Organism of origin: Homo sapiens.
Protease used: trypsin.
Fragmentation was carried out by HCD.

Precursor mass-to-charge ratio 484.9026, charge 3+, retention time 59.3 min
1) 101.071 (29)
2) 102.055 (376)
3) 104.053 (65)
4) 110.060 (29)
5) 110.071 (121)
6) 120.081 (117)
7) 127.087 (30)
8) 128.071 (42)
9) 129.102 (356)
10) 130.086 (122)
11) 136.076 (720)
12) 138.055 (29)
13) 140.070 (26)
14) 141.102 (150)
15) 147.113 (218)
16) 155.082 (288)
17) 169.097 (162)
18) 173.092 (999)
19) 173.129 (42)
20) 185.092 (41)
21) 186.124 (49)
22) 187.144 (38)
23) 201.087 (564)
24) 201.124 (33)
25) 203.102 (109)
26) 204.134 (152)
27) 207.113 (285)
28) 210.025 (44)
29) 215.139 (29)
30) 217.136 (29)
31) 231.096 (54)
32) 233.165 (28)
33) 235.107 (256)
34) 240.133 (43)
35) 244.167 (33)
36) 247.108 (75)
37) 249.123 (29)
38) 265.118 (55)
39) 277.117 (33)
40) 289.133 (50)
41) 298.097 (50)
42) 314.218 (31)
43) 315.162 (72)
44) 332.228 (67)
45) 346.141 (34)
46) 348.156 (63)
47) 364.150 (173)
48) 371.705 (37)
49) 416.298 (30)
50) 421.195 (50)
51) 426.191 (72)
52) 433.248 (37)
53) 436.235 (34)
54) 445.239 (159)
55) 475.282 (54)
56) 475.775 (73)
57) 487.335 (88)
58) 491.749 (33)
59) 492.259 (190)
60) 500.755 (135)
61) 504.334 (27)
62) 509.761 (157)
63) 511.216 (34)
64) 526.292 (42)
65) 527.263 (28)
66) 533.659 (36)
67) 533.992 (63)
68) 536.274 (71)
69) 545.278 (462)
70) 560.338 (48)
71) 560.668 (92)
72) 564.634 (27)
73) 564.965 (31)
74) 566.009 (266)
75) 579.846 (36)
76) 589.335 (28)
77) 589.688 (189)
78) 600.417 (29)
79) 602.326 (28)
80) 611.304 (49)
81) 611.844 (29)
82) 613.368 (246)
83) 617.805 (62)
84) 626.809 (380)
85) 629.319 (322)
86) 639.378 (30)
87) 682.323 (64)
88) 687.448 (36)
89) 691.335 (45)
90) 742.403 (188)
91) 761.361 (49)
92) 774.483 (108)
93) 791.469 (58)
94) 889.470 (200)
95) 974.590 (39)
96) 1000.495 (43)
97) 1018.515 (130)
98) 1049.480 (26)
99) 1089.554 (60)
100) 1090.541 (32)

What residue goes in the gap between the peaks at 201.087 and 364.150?
For a gap of 163.063, the match is tyrosine (Y), with residue mass 163.063.

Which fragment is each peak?
mz,ion
173.092,a2
136.076,immonium Y
201.087,b2
545.278,y9(2+)
626.809,y10(2+)
102.055,immonium E
129.102,y1-H2O
629.319,y5
207.113,YA-CO internal
235.107,YA internal
147.113,y1
889.470,y7
492.259,y4
742.403,y6
364.150,b3
445.239,y7(2+)
509.761,y8(2+)
204.134,y2
500.755,y8-H2O(2+)
1018.515,y8
130.086,y1-NH3
110.071,immonium H
120.081,immonium F
426.191,HC[Carbamidomethyl]K internal
315.162,y5(2+)
536.274,y9-H2O(2+)
332.228,y3
682.323,y11-H2O(2+)
348.156,AEF internal
617.805,y10-H2O(2+)
1089.554,y9
298.097,HC[Carbamidomethyl] internal
289.133,C[Carbamidomethyl]K internal
186.124,y2-H2O
691.335,y11(2+)
1000.495,y8-H2O
371.705,y6(2+)
511.216,YAEF internal
346.141,b3-H2O
277.117,EF internal
314.218,y3-H2O
249.123,EF-CO internal
527.263,EFLH internal

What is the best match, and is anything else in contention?
AEYAEFLHC[Carbamidomethyl]KGK (confident, 99%)

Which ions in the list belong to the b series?
b2 and b3.

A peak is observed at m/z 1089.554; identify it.
The ion y9 gives the peak at m/z 1089.554; it corresponds to the last 9 residues (AEFLHCKGK), charge 1+.